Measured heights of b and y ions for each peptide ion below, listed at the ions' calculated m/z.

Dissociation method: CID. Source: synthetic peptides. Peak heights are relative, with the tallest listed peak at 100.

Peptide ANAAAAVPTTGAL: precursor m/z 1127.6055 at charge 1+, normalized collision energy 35
361.208 [1] y4; 470.236 [2] b6; 559.309 [100] y6; 569.304 [14] b7; 658.377 [14] y7;
666.357 [1] b8; 729.414 [5] y8; 767.405 [3] b9; 800.451 [3] y9; 868.452 [11] b10;
925.474 [6] b11; 996.511 [29] b12; 1056.568 [5] y12

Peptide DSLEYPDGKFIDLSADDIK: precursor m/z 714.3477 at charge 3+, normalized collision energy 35
260.197 [4] y2; 316.150 [4] b3; 375.224 [2] y3; 381.206 [2] y7^2; 445.193 [13] b4;
490.251 [6] y4; 495.261 [3] y9^2; 503.230 [3] b9^2; 561.288 [20] y5; 568.795 [8] y10^2;
576.764 [10] b10^2; 608.256 [23] b5; 632.843 [4] y11^2; 633.306 [21] b11^2; 648.320 [35] y6;
661.354 [5] y12^2; 690.820 [21] b12^2; 705.309 [55] b6; 747.362 [21] b13^2; 761.404 [12] y7;
767.393 [100] y14^2; 790.878 [14] b14^2; 820.336 [2] b7; 826.396 [6] b15^2; 848.925 [75] y15^2;
876.431 [33] y8; 877.357 [17] b8; 883.910 [3] b16^2; 913.446 [43] y16^2; 941.423 [12] b17^2;
969.988 [14] y17^2; 989.515 [6] y9; 997.965 [7] b18^2; 1005.452 [6] b9; 1013.504 [2] y18^2;
1136.583 [2] y10; 1152.521 [11] b10; 1264.678 [2] y11; 1265.605 [2] b11; 1380.632 [1] b12

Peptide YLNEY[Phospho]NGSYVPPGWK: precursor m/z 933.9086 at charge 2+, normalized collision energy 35
333.192 [1] y2; 390.214 [2] y3; 391.198 [1] b3; 487.266 [7] y4; 552.777 [1] y10^2;
584.319 [100] y5; 674.292 [1] y11^2; 683.388 [10] y6; 738.813 [1] y12^2; 763.270 [6] b5;
795.835 [3] y13^2; 846.451 [5] y7; 852.377 [4] y14^2; 877.313 [6] b6; 990.504 [7] y9;
1021.366 [1] b8; 1104.547 [5] y10; 1184.430 [3] b9; 1283.498 [45] b10; 1347.577 [4] y11;
1380.551 [1] b11; 1476.620 [3] y12; 1477.604 [1] b12; 1534.625 [1] b13; 1720.704 [1] b14

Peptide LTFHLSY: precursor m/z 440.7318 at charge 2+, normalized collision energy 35
182.081 [48] y1; 215.139 [33] b2; 269.113 [18] y2; 350.195 [11] b6^2; 382.197 [5] y3;
384.190 [3] y6^2; 499.266 [8] b4; 519.256 [4] y4; 612.350 [18] b5; 666.325 [100] y5;
699.382 [78] b6; 767.372 [29] y6

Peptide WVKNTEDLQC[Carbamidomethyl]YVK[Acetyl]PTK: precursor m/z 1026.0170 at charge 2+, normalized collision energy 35
345.213 [18] y3; 414.250 [3] b3; 493.751 [2] b8^2; 515.319 [24] y4; 528.293 [8] b4;
614.387 [11] y5; 629.341 [4] b5; 758.383 [8] b6; 768.861 [3] b12^2; 777.451 [21] y6;
819.396 [2] y13^2; 873.410 [13] b7; 883.443 [100] y14^2; 902.440 [3] b14^2; 932.977 [12] y15^2;
937.481 [25] y7; 952.964 [6] b15^2; 986.494 [10] b8; 1065.540 [22] y8; 1114.553 [8] b9;
1178.624 [39] y9; 1274.583 [2] b10; 1293.651 [24] y10; 1422.693 [17] y11; 1437.647 [7] b11;
1523.741 [12] y12; 1536.715 [26] b12; 1637.784 [20] y13; 1706.821 [51] b13; 1765.879 [4] y14

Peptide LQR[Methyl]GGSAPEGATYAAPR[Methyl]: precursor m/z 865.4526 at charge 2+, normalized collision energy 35
286.187 [9] y2; 357.224 [6] y3; 391.219 [1] b8^2; 410.719 [1] y8^2; 412.267 [14] b3;
428.262 [12] y4; 455.741 [9] b9^2; 484.251 [12] b10^2; 523.767 [2] y10^2; 526.310 [2] b5;
559.285 [4] y11^2; 570.294 [14] b12^2; 591.325 [15] y5; 602.801 [2] y12^2; 613.342 [5] b6;
631.312 [4] y13^2; 651.826 [13] b13^2; 684.379 [37] b7; 687.344 [11] b14^2; 692.373 [17] y6;
722.863 [3] b15^2; 744.881 [21] y15^2; 763.410 [11] y7; 771.389 [12] b16^2; 781.432 [7] b8;
808.911 [14] y16^2; 820.431 [93] y8; 910.474 [78] b9; 949.474 [4] y9; 967.496 [7] b10;
1038.533 [16] b11; 1046.526 [100] y10; 1117.564 [25] y11; 1139.580 [8] b12; 1204.596 [9] y12;
1261.617 [21] y13; 1302.644 [6] b13; 1318.639 [66] y14; 1373.681 [14] b14; 1444.718 [90] b15;
1488.755 [1] y15; 1541.771 [16] b16

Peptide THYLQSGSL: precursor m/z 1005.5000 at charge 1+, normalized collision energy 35
363.187 [2] y4; 402.177 [57] b3; 491.246 [12] y5; 515.261 [40] b4; 604.330 [17] y6;
643.320 [66] b5; 730.352 [42] b6; 767.393 [37] y7; 787.373 [35] b7; 874.405 [100] b8;
904.452 [6] y8

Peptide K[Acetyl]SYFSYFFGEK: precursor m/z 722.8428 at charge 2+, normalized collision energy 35
258.145 [21] b2; 276.155 [2] y2; 314.160 [1] y5^2; 333.177 [13] y3; 395.692 [1] y6^2;
409.690 [1] b6^2; 421.208 [46] b3; 480.245 [26] y4; 512.742 [3] y8^2; 556.758 [4] b8^2;
568.277 [16] b4; 585.269 [4] b9^2; 594.274 [5] y9^2; 627.314 [32] y5; 637.790 [3] y10^2;
649.790 [3] b10^2; 655.309 [7] b5; 790.377 [36] y6; 818.372 [5] b6; 877.409 [88] y7;
965.440 [6] b7; 1024.477 [91] y8; 1112.509 [5] b8; 1169.530 [5] b9; 1187.541 [100] y9;
1274.573 [18] y10; 1298.573 [10] b10

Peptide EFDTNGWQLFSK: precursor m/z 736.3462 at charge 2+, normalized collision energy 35
234.145 [26] y2; 277.118 [5] b2; 381.213 [60] y3; 392.145 [3] b3; 433.232 [2] y7^2;
490.253 [3] y8^2; 493.193 [13] b4; 494.297 [68] y4; 540.777 [8] y9^2; 598.291 [13] y10^2;
607.236 [13] b5; 622.356 [94] y5; 664.257 [10] b6; 671.825 [11] y11^2; 808.435 [34] y6;
850.337 [18] b7; 865.457 [100] y7; 978.395 [13] b8; 979.500 [56] y8; 1080.547 [27] y9;
1091.479 [18] b9; 1195.574 [37] y10; 1238.548 [21] b10; 1325.580 [6] b11